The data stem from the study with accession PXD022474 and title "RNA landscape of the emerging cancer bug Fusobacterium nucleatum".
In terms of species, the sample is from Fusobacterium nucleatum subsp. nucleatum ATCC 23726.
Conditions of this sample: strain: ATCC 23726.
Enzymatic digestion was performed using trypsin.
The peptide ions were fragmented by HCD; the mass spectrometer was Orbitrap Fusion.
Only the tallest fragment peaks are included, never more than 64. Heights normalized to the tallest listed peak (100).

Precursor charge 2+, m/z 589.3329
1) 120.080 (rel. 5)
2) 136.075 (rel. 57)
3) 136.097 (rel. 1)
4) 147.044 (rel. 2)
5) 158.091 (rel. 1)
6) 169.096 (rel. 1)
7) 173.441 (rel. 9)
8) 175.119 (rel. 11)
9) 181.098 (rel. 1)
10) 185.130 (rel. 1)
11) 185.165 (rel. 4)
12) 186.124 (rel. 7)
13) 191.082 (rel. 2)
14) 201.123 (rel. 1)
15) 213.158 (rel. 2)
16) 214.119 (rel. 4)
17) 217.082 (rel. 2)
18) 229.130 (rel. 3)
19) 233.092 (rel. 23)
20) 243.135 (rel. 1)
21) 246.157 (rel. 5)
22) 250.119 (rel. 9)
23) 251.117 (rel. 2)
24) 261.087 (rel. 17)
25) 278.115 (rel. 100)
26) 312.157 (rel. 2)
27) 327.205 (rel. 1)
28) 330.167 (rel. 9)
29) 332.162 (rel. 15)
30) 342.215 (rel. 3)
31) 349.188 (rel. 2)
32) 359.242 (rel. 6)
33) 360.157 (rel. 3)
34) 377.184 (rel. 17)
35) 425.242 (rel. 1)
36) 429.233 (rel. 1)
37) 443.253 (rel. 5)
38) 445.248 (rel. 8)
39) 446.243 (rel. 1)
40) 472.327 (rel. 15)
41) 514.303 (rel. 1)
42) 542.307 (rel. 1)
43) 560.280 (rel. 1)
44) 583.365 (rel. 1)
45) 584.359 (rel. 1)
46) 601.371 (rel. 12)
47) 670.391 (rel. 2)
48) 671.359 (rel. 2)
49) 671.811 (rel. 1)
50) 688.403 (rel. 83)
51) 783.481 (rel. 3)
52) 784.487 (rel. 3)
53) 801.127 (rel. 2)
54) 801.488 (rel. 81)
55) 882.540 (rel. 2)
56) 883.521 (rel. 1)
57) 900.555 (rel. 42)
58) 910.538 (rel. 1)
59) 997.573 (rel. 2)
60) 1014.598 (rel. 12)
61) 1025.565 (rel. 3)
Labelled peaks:
136.075	Y immonium
158.091	y1-NH3
175.119	y1
185.130	int(IA)
186.124	int(NV-CO)
201.123	int(LS)
214.119	int(NV)
217.082	int(SE)
229.130	y2-NH3
243.135	int(EL)
246.157	y2
250.119	a2
261.087	b2-NH3
278.115	b2
312.157	int(LSE-H2O)
327.205	int(NVL)
330.167	int(LSE)
342.215	y3-NH3
349.188	a3
359.242	y3
360.157	b3-NH3
377.184	b3
429.233	int(VLSE)
443.253	int(LSEL)
472.327	y4
560.280	b5-NH3
601.371	y5
670.391	y6-H2O
688.403	y6
783.481	y7-H2O
801.488	y7
882.540	y8-H2O
883.521	y8-NH3
900.555	y8
997.573	y9-NH3
1014.598	y9
Possible peptides: {"YNVLSELIAR": 0.50, "YNVLSEIIAR": 0.50}
I/L variants: identical fragment masses.